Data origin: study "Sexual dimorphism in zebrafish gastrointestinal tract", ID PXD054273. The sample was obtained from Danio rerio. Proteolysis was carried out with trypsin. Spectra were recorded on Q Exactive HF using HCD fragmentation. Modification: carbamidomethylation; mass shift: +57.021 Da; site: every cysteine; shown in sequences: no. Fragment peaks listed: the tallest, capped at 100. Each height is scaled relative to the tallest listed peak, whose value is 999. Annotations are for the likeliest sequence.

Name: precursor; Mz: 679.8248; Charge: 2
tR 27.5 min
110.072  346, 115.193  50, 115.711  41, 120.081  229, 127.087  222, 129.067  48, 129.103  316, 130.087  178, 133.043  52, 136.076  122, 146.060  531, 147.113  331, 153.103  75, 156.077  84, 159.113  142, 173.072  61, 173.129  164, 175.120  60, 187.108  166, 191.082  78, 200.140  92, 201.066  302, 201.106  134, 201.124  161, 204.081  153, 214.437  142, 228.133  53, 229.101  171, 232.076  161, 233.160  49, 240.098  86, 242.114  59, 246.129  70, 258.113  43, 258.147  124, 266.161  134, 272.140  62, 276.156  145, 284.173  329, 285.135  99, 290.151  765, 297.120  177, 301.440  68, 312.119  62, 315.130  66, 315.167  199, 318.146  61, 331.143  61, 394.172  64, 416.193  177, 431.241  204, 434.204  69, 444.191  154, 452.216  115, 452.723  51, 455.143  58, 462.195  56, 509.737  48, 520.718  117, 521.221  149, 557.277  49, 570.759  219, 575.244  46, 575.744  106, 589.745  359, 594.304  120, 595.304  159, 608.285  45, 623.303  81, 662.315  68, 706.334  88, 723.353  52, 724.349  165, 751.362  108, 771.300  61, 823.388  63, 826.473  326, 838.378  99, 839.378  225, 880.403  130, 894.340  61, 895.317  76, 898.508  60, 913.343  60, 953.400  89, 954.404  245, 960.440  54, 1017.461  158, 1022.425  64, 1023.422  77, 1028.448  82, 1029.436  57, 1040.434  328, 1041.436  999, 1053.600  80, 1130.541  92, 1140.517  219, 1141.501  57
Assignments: 110.072 -> immonium H, 120.081 -> immonium F, 129.103 -> y1-H2O, 130.087 -> y1-NH3, 147.113 -> y1, 201.106 -> a2, 229.101 -> b2, 258.147 -> y2-H2O, 276.156 -> y2, 608.285 -> b5, 751.362 -> y6, 880.403 -> y7, 1017.461 -> y8, 1130.541 -> y9
Peptide matches:
1. PMLHEFVNDEK (strong)
Modified residues: none
Molecular formula: C60H91N15O19S
Theoretical neutral mass: 1357.6336 Da
Bonds covered: 6 of 10
Protein's organism: Danio rerio